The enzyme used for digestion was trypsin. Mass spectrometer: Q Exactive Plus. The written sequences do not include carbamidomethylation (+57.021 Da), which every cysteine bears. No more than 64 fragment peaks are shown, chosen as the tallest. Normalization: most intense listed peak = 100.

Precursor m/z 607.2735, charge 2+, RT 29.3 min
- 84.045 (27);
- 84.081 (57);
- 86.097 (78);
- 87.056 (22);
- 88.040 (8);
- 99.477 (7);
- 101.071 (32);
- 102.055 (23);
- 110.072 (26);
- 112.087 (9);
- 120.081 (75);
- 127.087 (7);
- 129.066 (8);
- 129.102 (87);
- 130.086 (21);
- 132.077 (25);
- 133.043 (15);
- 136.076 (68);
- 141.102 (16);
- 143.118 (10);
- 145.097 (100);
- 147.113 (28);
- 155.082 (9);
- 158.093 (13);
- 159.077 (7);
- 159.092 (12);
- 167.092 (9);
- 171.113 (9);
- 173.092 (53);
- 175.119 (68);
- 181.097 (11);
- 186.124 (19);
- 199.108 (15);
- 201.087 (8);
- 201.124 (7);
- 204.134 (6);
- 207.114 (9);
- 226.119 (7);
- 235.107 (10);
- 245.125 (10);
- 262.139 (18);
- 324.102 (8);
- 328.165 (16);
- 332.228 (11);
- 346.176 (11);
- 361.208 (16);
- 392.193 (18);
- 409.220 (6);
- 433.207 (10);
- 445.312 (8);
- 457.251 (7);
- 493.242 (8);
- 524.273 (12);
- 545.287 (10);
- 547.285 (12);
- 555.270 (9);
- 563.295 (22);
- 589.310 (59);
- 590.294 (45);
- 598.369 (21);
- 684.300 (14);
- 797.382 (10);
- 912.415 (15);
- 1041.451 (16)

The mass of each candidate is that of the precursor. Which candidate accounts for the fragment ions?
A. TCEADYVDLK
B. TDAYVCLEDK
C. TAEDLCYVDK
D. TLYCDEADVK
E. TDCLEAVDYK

(C)

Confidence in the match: 0.99
Fragment ions:
- 84.045: Imm-E-H2O
- 84.081: Imm-K-NH3
- 86.097: Imm-L/I
- 88.040: Imm-D
- 102.055: Imm-E
- 129.102: y1-H2O
- 130.086: y1-NH3
- 133.043: Imm-C(cam)
- 136.076: Imm-Y
- 145.097: a2
- 147.113: y1
- 155.082: b2-H2O
- 173.092: b2
- 262.139: y2
- 361.208: y3
- 524.273: y4
- 684.300: y5
- 797.382: y6
- 912.415: y7
- 1041.451: y8